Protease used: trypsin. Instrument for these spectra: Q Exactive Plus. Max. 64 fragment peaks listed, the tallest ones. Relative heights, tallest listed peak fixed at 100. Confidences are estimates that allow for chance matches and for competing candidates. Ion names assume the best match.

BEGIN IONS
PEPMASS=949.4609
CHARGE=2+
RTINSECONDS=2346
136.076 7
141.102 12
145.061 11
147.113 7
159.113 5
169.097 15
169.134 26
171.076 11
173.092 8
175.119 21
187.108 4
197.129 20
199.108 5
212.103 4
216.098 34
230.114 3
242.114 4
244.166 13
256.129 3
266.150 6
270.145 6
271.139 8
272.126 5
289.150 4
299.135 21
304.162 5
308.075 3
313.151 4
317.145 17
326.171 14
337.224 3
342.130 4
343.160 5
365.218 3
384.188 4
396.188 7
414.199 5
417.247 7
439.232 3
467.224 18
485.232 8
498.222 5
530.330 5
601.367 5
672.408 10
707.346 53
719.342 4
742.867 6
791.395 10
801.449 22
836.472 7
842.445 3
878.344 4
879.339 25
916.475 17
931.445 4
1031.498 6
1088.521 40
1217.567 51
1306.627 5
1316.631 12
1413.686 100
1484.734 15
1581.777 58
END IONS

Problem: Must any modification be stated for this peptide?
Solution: None.

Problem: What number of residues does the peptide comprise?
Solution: Residue count: 19.

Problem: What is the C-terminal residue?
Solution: Arginine, symbol R.

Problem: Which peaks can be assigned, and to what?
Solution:
- y1 +R, 175.119
- y2 +E, 304.162
- y3 +L, 417.247
- y4 +L, 530.330
- y5 +A, 601.367
- y6 +A, 672.408
- y7 +E, 801.449
- y8 +D, 916.475
- y9 +D, 1031.498
- y10 +G, 1088.521
- y11 +E, 1217.567
- y12 +V, 1316.631
- y13 +P, 1413.686
- y13^2+, 707.346
- y14 +A, 1484.734
- y14^2+, 742.867
- y15 +P, 1581.777
- y15^2+, 791.395
- b2 +SG, 145.061
- b3 +A, 216.098
- b4 +T, 317.145
- b5 +P, 414.199
- b6 +A, 485.232
- b4-H2O, 299.135
- b5-H2O, 396.188
- b6-H2O, 467.224
- a4, 289.150
- int. PA-CO, 141.102
- int. PA, 169.097
- int. PV-CO, 169.134
- int. AT, 173.092
- int. PV, 197.129
- int. TP, 199.108
- int. GAT-H2O, 212.103
- int. GAT, 230.114
- int. PAP, 266.150
- int. ATP, 270.145
- int. EAA, 272.126
- int. PVE, 326.171
- int. PAPV, 365.218
- int. PVEGD, 498.222

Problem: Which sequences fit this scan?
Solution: SGATPAPVEGDDEAALLER, very strong, 99%